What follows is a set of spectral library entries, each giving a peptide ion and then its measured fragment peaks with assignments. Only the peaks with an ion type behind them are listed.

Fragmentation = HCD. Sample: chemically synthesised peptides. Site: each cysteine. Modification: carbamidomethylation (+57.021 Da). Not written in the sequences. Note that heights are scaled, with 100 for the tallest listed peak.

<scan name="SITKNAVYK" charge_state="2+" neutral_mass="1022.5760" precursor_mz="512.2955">
<mzs>129.102 130.087 136.076 147.113 173.129 201.124 212.140 215.140 230.150 285.154 292.166 302.172 308.176 310.176 361.715 403.235 403.729 409.247 412.237 413.249 468.779 480.279 503.291 526.301 544.310 587.348 594.325 597.335 598.323 615.347 686.424 696.409 714.416 722.420 805.461 823.468 849.485 859.470 860.460 877.485</mzs>
<intensities>32 12 12 31 100 37 2 1 10 3 5 6 1 35 3 3 3 4 81 4 9 7 35 1 2 1 22 1 2 8 2 3 18 22 4 99 2 2 3 9</intensities>
<ion>"y1-H2O" "y1-NH3" "imm Y" "y1" "a2" "b2" "int. TK-H2O" "int. IT" "int. TK" "int. NAV" "y2-H2O" "b3" "b6++" "y2" "y6++" "y7-H2O++" "y7-NH3++" "y3" "y7++" "int. KNAV" "y8++" "y4" "precursor-H2O++" "b5-H2O" "b5" "a6" "y5" "b6-H2O" "b6-NH3" "b6" "a7" "b7-H2O" "b7" "y6" "y7-H2O" "y7" "a8" "b8-H2O" "b8-NH3" "b8"</ion>
</scan>
ID confidence: 99%

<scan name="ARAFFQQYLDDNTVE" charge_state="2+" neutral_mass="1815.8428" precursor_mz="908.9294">
<mzs>148.061 201.123 228.144 247.129 299.181 331.124 348.177 430.194 444.210 446.252 462.222 559.238 577.246 593.319 675.244 678.324 692.273 721.378 726.836 735.343 776.863 777.363 785.868 786.369 787.356 788.335 805.363 826.397 826.896 835.404 849.436 899.925 900.421 968.416 1012.502 1096.476 1125.583 1224.542 1240.609 1355.630 1371.605 1469.683 1553.712 1570.737</mzs>
<intensities>4 7 3 23 3 2 6 4 3 7 5 3 3 10 2 3 6 17 3 9 81 84 95 100 2 3 11 55 73 46 20 27 57 8 22 4 31 4 14 10 2 11 4 14</intensities>
<ion>"y1" "int. TV" "b2" "y2" "b3" "int. DNT" "y3" "int. DNTV" "y4-H2O" "b4" "y4" "y5-H2O" "y5" "b5" "y6-NH3" "b11++" "y6" "b6" "b12-NH3++" "b12++" "b13-H2O++" "b13-NH3++" "b13++" "b13++ M+1" "y7-H2O" "y7-NH3" "y7" "b14-H2O++" "b14-NH3++" "b14++" "b7" "precursor-H2O++" "precursor-NH3++" "y8" "b8" "y9" "b9" "y10" "b10" "b11" "y11" "b12" "b13-NH3" "b13"</ion>
</scan>
ID confidence: 99%

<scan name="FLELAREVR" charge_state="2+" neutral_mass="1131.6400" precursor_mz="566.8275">
<mzs>112.087 120.081 157.108 158.092 175.119 215.139 233.165 243.134 257.161 261.160 274.188 315.689 356.219 372.230 385.219 390.203 403.230 428.241 436.752 470.272 484.779 493.294 503.286 542.306 557.825 558.319 574.325 613.343 630.372 726.426 730.427 743.455 831.473 855.470 859.468 872.501 930.543 958.538 968.555</mzs>
<intensities>3 27 1 3 37 3 49 4 3 26 100 1 1 27 1 14 6 1 6 1 1 8 2 6 10 17 1 17 3 18 8 3 21 33 46 4 8 12 6</intensities>
<ion>"imm R-NH3" "imm F" "y1-H2O" "y1-NH3" "y1" "int. LE-CO" "a2" "int. LE" "y2-NH3" "b2" "y2" "y5++" "int. LEL" "y6++" "y3-H2O" "b3" "y3" "y7-NH3++" "y7++" "int. ELAR" "y8-NH3++" "y8++" "b4" "y4-NH3" "precursor-H2O++" "precursor-NH3++" "b5" "y5-NH3" "y5" "y6-NH3" "b6" "y6" "a7" "y7-NH3" "b7" "y7" "a8" "b8" "y8-NH3"</ion>
</scan>
ID confidence: 99%

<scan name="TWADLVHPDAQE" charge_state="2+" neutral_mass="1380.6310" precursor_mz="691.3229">
<mzs>148.061 159.092 258.107 259.092 260.139 270.123 276.119 288.134 347.157 359.171 373.149 412.183 474.198 542.209 547.760 559.231 569.272 587.282 608.788 617.796 632.286 640.799 658.355 668.339 678.280 682.316 682.813 686.350 696.295 778.341 795.363 823.410 908.446 1023.475 1035.487 1076.504 1077.486 1094.512 1106.527 1234.583</mzs>
<intensities>8 2 3 3 51 2 6 85 1 15 1 1 8 2 2 18 4 9 5 25 2 8 2 5 3 12 25 11 24 1 18 14 10 27 3 3 8 100 9 8</intensities>
<ion>"y1" "imm W" "y2-H2O" "y2-NH3" "a2" "b2-H2O" "y2" "b2" "y3" "b3" "int. WAD" "int. PDAQ" "b4" "y5-NH3" "y10++" "y5" "b5-H2O" "b5" "b11-H2O++" "b11++" "y11-NH3++" "y11++" "a6" "b6-H2O" "y6-H2O" "precursor-H2O++" "precursor-NH3++" "b6" "y6" "y7-NH3" "y7" "b7" "y8" "y9" "b9" "y10-H2O" "y10-NH3" "y10" "b10" "b11"</ion>
</scan>
ID confidence: 99%

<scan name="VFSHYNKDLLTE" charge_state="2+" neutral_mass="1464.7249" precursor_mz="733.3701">
<mzs>110.071 120.081 148.061 199.181 215.139 219.149 225.098 227.176 229.118 231.098 247.144 249.108 334.176 342.202 344.182 362.192 443.242 453.225 457.265 470.298 471.235 475.275 496.235 543.773 544.266 552.778 557.782 566.785 600.315 600.811 601.299 606.302 609.320 610.302 634.298 650.839 659.844 674.833 683.836 718.402 724.366 748.343 832.442 876.438 973.456 977.496 991.463 995.505 1076.553 1087.524 1104.548 1132.567 1200.606 1217.633 1219.596</mzs>
<intensities>2 3 10 2 11 16 3 3 4 7 13 100 4 3 4 14 9 5 2 4 14 3 8 3 3 34 2 29 7 9 13 5 71 56 15 44 84 3 16 5 80 10 12 7 3 3 10 19 2 2 27 5 2 53 10</intensities>
<ion>"imm H" "imm F" "y1" "int. LL-CO" "int. LT" "a2" "int. SH" "int. LL" "int. DL" "y2-H2O" "b2" "y2" "b3" "int. DLL" "y3-H2O" "y3" "a4" "b4-H2O" "y4-H2O" "int. KDLL" "b4" "y4" "b8++" "b9-H2O++" "b9-NH3++" "b9++" "y9-H2O++" "y9++" "b10-H2O++" "b10-NH3++" "y10-H2O++" "a5" "b10++" "y10++" "b5" "b11-H2O++" "b11++" "y11-H2O++" "y11++" "y6" "precursor-H2O++" "b6" "y7" "b7" "b8-H2O" "y8-H2O" "b8" "y8" "a9" "b9-NH3" "b9" "y9" "b10-NH3" "b10" "y10"</ion>
</scan>
ID confidence: 99%